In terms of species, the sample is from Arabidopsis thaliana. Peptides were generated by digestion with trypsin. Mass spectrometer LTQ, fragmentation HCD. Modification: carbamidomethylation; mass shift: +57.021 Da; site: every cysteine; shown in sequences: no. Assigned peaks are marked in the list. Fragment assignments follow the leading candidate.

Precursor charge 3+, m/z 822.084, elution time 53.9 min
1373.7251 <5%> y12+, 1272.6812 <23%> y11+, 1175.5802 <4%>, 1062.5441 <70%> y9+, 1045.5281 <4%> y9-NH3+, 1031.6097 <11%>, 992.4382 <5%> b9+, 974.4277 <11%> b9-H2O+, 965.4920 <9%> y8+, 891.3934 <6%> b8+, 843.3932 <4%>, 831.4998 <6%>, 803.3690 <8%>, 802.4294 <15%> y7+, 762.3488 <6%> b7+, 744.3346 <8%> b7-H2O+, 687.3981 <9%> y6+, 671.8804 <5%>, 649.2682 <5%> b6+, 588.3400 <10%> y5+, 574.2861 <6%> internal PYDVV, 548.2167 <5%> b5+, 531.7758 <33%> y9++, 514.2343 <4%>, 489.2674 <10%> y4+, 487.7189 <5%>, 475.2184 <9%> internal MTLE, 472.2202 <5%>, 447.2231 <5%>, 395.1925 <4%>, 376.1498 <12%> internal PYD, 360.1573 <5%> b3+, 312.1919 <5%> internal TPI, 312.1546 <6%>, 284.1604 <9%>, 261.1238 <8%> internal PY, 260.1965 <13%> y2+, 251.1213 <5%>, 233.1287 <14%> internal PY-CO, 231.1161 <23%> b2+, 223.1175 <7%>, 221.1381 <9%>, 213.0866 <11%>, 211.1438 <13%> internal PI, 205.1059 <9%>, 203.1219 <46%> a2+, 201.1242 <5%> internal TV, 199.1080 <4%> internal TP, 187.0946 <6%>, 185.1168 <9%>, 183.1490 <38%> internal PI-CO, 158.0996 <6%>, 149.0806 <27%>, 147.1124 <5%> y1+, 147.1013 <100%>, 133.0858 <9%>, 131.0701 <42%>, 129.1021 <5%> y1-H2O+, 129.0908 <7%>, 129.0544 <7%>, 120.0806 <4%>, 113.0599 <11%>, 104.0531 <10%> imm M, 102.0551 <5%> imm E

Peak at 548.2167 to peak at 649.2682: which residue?
The peaks are 101.0515 apart, matching threonine (T) with residue mass 101.0477.

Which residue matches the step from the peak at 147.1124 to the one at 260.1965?
It works out to 113.0841, which fits leucine or isoleucine (L/I) (residue mass 113.0841).

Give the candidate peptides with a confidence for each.
1. MVEGMTLETVTPIPYDVVNDLK - 99%

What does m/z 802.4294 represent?
m/z 802.4294 corresponds to y7+, i.e. the last 7 residues (DVVNDLK), charge 1+.

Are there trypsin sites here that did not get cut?
None.